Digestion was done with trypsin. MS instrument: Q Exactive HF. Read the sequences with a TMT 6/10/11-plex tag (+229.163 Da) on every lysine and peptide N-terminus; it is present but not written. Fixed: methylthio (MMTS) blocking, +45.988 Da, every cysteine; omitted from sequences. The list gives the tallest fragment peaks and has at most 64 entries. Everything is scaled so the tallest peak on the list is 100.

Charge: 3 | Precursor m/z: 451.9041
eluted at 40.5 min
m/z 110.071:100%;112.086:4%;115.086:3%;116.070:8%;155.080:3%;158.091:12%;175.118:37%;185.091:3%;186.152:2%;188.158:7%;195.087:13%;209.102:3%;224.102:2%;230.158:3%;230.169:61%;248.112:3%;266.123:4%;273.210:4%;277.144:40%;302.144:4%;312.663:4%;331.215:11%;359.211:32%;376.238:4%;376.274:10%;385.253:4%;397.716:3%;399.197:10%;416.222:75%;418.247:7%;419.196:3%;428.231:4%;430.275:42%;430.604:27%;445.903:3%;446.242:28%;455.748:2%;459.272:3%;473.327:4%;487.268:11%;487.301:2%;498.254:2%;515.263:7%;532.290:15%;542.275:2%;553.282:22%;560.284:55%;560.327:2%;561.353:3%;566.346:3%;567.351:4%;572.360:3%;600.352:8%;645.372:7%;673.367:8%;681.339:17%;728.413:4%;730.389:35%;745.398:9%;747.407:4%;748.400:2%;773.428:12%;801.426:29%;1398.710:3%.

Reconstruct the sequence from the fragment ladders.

The precursor m/z of 451.9041 at charge 3+ translates to a neutral mass of 1352.690 Da.

Start at 19.018 (water plus a proton) and follow the y series from the C-terminus:
y1 175.118: +156.100 = R
y(n) 416.222: +241.104 = a gap (residues unknown)
y(n) 553.282: +137.060 = H
y(n) 681.339: +128.057 = a gap that may be Q, or A + G (this step gives no order)
Mass difference, last y ion to MH+: 672.36 = a gap (residues unknown)

b ladder, starting at 1.007 for a proton, read from the N-terminus:
b1 359.211: +358.204 = E with the terminal +229.16
b2 446.242: +87.031 = S
b3 560.284: +114.042 = N
b4 673.367: +113.083 = L/I
b5 730.389: +57.022 = G
b6 801.426: +71.037 = A

Sequence with mass gaps: ESNLGAH(241.104 Da)R. L stands for leucine or isoleucine, which have the same mass.

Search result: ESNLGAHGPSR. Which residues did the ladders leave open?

The gap of 241.104 is GPS, calculated 241.106.
The whole peptide comes to 1352.700 Da, against 1352.690 measured.

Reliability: high, 99%
Ions assigned:
y1 175.118
y4 416.222
y5 553.282
y5²⁺ 277.144
y6²⁺ 312.663
y7 681.339
y8²⁺ 397.716
b1 359.211
b2 446.242
b3 560.284
b4 673.367
b5 730.389
b6 801.426
b8²⁺ 498.254
y1-NH3 158.091
y4-NH3 399.197
b2-H2O 428.231
b3-H2O 542.275
a1 331.215
a2 418.247
a3 532.290
a4 645.372
a6 773.428
parent-H2O³⁺ 445.903
internal-GP 155.080
internal-PS 185.091
internal-HG 195.087
internal-AH 209.102
internal-GAH 266.123
imm(H) 110.071
imm(R-NH3) 112.086
cleaved tag 230.169